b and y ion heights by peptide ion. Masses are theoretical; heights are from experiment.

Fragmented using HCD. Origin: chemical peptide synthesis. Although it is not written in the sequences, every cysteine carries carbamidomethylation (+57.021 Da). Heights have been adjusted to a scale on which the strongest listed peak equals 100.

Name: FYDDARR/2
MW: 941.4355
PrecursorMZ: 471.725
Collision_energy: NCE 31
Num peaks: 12
175.119 93 y1+
259.146 100 y4++
311.139 14 b2+
316.659 28 y5++
398.191 45 y6++
402.257 20 y3+
426.166 6 b3+
517.284 13 y4+
541.193 4 b4+
632.311 27 y5+
768.331 15 b6+
795.374 11 y6+

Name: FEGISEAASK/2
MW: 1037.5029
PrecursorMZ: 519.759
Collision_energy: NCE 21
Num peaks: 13
234.145 3 y2+
277.118 78 b2+
305.182 2 y3+
334.140 13 b3+
376.219 3 y4+
446.225 2 y9++
447.224 12 b4+
505.262 4 y5+
534.256 1 b5+
592.294 41 y6+
705.378 5 y7+
762.399 100 y8+
891.442 8 y9+

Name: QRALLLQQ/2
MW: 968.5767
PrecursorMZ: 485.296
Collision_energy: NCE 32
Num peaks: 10
147.076 43 y1+
275.135 8 y2+
285.167 6 b2+
291.690 3 b5++
348.232 7 b6++
356.204 4 b3+
469.288 25 b4+
582.372 100 b5+
695.456 85 b6+
823.515 49 b7+

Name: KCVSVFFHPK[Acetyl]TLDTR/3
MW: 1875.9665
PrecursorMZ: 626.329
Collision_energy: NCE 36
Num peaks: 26
175.119 9 y1+
276.167 100 y2+
289.133 5 b2+
388.201 1 b3+
391.194 3 y3+
436.745 12 y7++
504.278 2 y4+
505.275 6 y8++
574.302 2 b5+
605.325 7 y5+
636.832 1 b10++
652.343 5 y10++
701.878 2 y11++
721.370 4 b6+
745.394 7 y12++
775.431 9 y6+
794.928 3 y13++
801.411 1 b13++
868.439 4 b7+
872.484 71 y7+
874.943 4 y14++
1005.497 4 b8+
1009.543 14 y8+
1156.611 8 y9+
1303.679 7 y10+
1489.780 3 y12+

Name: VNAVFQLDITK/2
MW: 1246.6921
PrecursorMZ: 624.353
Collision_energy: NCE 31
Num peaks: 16
147.113 9 y1+
214.119 57 b2+
248.160 9 y2+
285.156 72 b3+
361.245 8 y3+
384.224 5 b4+
432.745 3 y7++
476.271 13 y4+
589.356 16 y5+
717.414 20 y6+
864.483 100 y7+
887.462 6 b8+
963.551 30 y8+
1034.588 36 y9+
1101.594 2 b10+
1148.631 10 y10+

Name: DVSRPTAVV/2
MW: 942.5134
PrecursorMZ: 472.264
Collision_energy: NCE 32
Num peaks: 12
118.086 31 y1+
215.103 6 b2+
217.155 9 y2+
364.190 3 b7++
413.725 2 b8++
458.236 10 b4+
486.292 1 y5+
642.393 2 y6+
656.336 9 b6+
727.373 100 b7+
729.425 31 y7+
826.442 37 b8+

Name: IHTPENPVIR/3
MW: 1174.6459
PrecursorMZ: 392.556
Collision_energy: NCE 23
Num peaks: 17
175.119 4 y1+
242.666 90 y4++
251.150 13 b2+
288.203 36 y2+
289.650 13 b5++
299.687 4 y5++
346.672 9 b6++
352.198 24 b3+
387.271 32 y3+
395.198 5 b7++
412.735 1 y7++
449.251 1 b4+
463.259 3 y8++
484.324 100 y4+
578.293 38 b5+
598.367 8 y5+
692.336 26 b6+

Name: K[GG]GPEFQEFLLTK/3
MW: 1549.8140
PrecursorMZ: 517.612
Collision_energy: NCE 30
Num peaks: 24
147.113 20 y1+
248.160 34 y2+
263.635 6 b4++
300.167 17 b2+
311.202 5 y5++
337.169 9 b5++
361.245 34 y3+
397.219 4 b3+
401.198 8 b6++
439.753 1 y7++
465.719 5 b7++
474.329 28 y4+
513.287 2 y8++
526.262 100 b4+
539.254 2 b8++
621.397 60 y5+
626.335 4 y10++
673.330 51 b5+
750.440 93 y6+
801.389 14 b6+
878.498 18 y7+
930.432 10 b7+
1025.567 3 y8+
1077.500 4 b8+

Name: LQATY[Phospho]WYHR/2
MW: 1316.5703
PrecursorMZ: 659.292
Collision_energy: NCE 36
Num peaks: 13
175.119 51 y1+
242.150 52 b2+
312.178 33 y2+
313.187 11 b3+
452.679 5 y5++
475.241 30 y3+
503.203 13 y6++
538.721 3 y7++
661.320 39 y4+
904.350 28 y5+
1005.398 45 y6+
1006.407 12 b7+
1076.435 100 y7+

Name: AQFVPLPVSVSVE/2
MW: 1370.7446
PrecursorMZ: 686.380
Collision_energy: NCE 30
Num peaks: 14
148.060 33 y1+
200.103 77 b2+
247.129 23 y2+
334.161 13 y3+
347.171 100 b3+
446.240 34 b4+
520.261 6 y5+
543.293 5 b5+
656.377 20 b6+
716.383 36 y7+
753.429 3 b7+
852.498 8 b8+
926.519 23 y9+
939.530 6 b9+

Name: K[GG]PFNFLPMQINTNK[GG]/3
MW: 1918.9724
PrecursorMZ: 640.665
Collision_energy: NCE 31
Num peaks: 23
261.156 25 y1+
301.158 1 b4++
340.198 5 b2+
374.692 4 b5++
375.199 18 y2+
431.235 2 b6++
476.246 14 y3+
479.761 6 b7++
487.266 4 b3+
530.266 17 y8++
545.281 2 b8++
590.289 19 y4+
601.309 26 b4+
665.852 2 b10++
703.373 14 y5+
717.364 2 y11++
748.378 100 b5+
831.432 9 y6+
861.462 53 b6+
962.472 6 y7+
1059.525 48 y8+
1089.555 4 b8+
1217.614 2 b9+